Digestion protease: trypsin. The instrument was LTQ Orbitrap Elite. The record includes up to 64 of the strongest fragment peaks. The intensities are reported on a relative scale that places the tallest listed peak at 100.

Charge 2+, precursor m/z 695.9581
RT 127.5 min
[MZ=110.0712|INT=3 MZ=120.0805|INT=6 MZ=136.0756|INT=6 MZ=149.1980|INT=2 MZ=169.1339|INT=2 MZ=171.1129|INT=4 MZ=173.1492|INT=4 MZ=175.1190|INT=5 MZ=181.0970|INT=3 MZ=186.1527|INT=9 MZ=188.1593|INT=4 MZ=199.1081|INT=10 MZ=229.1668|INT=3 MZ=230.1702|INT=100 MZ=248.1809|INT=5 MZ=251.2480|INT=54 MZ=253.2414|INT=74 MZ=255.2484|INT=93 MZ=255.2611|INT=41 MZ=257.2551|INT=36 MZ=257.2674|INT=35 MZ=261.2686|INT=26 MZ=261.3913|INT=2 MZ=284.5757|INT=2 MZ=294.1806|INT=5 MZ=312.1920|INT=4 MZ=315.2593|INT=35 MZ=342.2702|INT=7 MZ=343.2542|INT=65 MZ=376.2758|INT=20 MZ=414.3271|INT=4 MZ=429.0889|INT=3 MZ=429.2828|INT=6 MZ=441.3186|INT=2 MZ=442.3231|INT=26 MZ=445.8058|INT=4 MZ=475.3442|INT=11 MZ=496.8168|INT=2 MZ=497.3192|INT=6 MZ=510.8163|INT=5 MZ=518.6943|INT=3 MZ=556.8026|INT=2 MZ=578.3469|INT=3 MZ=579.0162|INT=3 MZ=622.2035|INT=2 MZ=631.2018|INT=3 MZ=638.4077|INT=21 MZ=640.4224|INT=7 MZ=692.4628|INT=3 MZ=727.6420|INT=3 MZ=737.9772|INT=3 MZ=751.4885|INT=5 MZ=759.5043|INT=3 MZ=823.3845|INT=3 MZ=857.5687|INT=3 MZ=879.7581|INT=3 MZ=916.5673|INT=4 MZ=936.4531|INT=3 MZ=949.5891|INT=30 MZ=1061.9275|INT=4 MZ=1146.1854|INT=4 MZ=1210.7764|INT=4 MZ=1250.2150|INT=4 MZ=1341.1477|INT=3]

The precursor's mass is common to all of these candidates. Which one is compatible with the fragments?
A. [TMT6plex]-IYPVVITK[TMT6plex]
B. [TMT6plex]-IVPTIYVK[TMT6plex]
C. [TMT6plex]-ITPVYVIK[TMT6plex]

Answer: B

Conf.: 99%
Fragment ions: y1 +K[TMT6plex] 376.2758, y2 +V 475.3442, y3 +Y 638.4077, y4 +I 751.4885, y6 +PT 949.5891, b1 +[TMT6plex]-I 343.2542, b2 +V 442.3231, b4 +PT 640.4224, b6 +IY 916.5673, a1 315.2593, a2 414.3271, internal-PTI-H2O 294.1806, internal-PTI 312.1920, Y immonium 136.0756, intact tag 230.1702